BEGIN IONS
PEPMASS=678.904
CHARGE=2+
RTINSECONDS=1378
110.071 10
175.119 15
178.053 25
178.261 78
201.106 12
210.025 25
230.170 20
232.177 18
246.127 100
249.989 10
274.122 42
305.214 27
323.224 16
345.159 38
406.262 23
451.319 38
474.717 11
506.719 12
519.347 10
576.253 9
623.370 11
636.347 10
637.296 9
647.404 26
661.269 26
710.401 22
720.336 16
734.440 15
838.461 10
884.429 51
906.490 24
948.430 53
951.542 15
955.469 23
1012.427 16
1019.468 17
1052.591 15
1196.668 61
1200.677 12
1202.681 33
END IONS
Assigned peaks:
451.319  y1
623.370  y3
710.401  y4
838.461  y5
951.542  y6
406.262  b1
519.347  b2
647.404  b3
734.440  b4
906.490  b6
305.214  tag ion
Sequence: [+304.2071]-TLQSGDK[+304.2071] 0.99
Elemental formula: C46[13C]14H103N11[15N]4O19 | Theoretical neutral mass: 1355.7906 Da | Matched intensity: 22% | Bonds covered: 5 of 6 | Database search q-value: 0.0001 | Observed mass: 1355.793 Da | Order taken from the database: G5-D6

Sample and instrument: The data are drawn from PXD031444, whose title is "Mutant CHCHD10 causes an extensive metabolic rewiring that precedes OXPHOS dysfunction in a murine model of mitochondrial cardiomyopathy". The sample was obtained from Mus musculus. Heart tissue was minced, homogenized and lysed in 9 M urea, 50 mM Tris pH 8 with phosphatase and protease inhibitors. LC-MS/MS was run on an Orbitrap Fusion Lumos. The sample: material: heart. The sample was digested using trypsin. Instrument: Orbitrap Fusion Lumos, HCD.